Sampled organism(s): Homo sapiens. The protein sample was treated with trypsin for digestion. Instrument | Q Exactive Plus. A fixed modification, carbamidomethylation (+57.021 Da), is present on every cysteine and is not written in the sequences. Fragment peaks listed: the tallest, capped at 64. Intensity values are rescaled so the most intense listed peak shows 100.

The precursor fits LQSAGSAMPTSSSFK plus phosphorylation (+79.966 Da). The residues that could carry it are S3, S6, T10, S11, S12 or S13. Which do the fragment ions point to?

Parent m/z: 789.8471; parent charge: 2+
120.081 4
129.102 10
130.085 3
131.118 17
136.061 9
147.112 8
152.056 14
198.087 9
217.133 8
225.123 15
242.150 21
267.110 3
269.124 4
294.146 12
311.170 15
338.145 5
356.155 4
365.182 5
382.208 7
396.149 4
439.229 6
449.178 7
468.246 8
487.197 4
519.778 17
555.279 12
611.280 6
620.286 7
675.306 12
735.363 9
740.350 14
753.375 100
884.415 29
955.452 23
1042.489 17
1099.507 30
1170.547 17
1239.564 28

Agreement with y10 at 1042.489, y11 at 1099.507 and y12 at 1170.547 is found for S3 but not for S6. What is seen for y7 at 753.375, y8 at 884.415 and y11 at 1099.507 fits S3 and does not fit T10. Ion evidence (y7 at 753.375, y8 at 884.415 and y11 at 1099.507) fits S3, not S11. Answer: S3 (LQS[Phospho]AGSAMPTSSSFK).

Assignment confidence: 99%
What each peak is: F immonium 120.081; y1-H2O 129.102; y1-NH3 130.085; y1 147.112; b2-NH3 225.123; b2 242.150; b3-H3PO4 311.170; b4-H3PO4 382.208; b5-H3PO4 439.229; y4 468.246; y5 555.279; y13-H3PO4++ 620.286; y7-H2O 735.363; y7 753.375; y8 884.415; y9 955.452; y10 1042.489; y11 1099.507; y12 1170.547; y13-H3PO4 1239.564